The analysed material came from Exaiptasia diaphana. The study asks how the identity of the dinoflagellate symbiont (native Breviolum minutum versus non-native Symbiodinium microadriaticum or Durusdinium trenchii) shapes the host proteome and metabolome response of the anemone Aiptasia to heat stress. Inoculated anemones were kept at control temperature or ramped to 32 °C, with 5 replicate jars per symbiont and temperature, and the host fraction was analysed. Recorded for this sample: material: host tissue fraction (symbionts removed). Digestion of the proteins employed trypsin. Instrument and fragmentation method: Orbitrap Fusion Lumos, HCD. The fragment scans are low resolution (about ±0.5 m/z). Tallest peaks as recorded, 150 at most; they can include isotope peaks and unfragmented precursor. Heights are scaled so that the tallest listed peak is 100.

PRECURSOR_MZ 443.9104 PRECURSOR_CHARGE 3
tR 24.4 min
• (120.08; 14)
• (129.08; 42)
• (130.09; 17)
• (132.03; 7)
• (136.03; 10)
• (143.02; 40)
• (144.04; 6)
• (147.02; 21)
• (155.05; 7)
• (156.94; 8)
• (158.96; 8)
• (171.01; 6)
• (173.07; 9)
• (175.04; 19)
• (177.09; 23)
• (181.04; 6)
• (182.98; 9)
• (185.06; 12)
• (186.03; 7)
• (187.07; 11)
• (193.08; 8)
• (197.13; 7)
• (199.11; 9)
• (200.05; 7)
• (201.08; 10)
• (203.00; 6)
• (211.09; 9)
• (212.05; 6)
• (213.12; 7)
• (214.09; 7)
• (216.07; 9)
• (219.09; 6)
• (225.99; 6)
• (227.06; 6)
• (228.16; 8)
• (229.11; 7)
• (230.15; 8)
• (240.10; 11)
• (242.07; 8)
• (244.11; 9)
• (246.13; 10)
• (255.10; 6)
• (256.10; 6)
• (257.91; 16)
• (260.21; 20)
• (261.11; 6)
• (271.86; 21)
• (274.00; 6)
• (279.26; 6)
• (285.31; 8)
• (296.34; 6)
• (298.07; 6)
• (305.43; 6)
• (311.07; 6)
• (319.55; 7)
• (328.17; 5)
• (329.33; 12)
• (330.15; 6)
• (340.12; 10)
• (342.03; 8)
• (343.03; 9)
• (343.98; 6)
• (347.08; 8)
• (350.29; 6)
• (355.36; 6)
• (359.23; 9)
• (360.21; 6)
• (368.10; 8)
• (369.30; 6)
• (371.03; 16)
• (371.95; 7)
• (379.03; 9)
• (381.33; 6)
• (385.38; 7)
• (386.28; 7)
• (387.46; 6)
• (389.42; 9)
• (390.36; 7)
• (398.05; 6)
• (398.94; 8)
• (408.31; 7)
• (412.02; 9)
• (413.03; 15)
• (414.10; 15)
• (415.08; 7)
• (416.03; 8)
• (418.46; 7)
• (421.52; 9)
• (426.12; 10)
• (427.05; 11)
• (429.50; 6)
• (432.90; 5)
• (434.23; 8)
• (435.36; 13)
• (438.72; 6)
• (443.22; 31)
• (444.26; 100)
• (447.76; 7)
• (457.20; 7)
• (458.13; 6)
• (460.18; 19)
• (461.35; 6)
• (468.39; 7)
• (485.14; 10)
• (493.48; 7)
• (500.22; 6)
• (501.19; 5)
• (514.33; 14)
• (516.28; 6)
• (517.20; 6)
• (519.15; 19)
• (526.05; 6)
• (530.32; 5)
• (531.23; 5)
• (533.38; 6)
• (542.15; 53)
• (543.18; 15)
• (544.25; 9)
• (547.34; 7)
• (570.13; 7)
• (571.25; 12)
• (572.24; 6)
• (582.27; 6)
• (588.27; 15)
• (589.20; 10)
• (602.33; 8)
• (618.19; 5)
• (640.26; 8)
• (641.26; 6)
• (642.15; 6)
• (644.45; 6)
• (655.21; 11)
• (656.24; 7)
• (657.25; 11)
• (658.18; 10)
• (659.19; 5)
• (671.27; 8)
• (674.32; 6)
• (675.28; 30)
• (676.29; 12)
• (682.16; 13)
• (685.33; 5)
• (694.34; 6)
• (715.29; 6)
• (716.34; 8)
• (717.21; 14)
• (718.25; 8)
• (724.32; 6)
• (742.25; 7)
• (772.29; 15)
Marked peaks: 542.15 = b4, 129.08 = y1-H2O, 675.28 = y6, 147.02 = y1, 271.86 = b4²⁺, 260.21 = y2, 460.18 = y4, 543.18 = b4 iso1, 588.27 = y5, 676.29 = y6 iso1, 228.16 = b2, 461.35 = y4 iso1
Potential peptides:
* ARQE(cam)LSQAELK | 65%
* (cam)-ARQELSQAELK | 5%
* something unlisted | 30%
The doubt is over which residue is modified.